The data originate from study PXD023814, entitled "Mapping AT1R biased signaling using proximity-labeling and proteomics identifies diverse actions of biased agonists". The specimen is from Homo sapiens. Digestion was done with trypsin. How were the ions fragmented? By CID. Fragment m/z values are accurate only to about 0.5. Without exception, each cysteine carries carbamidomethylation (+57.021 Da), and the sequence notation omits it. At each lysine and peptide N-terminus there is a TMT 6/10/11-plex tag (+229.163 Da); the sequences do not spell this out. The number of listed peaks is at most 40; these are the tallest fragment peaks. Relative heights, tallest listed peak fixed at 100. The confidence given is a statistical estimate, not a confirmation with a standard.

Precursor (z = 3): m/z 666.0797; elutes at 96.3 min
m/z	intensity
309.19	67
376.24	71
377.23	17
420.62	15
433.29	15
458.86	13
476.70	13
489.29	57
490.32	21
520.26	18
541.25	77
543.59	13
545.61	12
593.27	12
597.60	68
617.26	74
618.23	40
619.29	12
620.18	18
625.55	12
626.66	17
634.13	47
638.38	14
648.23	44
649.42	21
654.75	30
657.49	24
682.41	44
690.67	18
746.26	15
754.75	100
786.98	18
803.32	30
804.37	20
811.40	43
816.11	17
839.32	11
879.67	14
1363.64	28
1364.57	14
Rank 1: TPLQGILQLGQELK - very strong, 99%
Chemical formula: C85[13C]8H160N20[15N]2O25 | Mass error: +1.9 ppm | Cleavages seen: 8 of 13 | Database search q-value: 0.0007 | Organism: Homo sapiens | Neutral mass: 1995.217 Da | Residues the ladder does not order: T1-L3, Q4-I6, Q11-E12
Fragment matches: y1 = 376.24, y1 13C = 377.23, y6^2 = 458.86, b7^2 = 476.70, y2 = 489.29, y2 13C = 490.32, b3 = 541.25, b9^2 = 597.60, y4 = 746.26, b12^2 = 754.75, y5 = 803.32, y5 13C = 804.37, b13^2 = 811.40, b6 = 839.32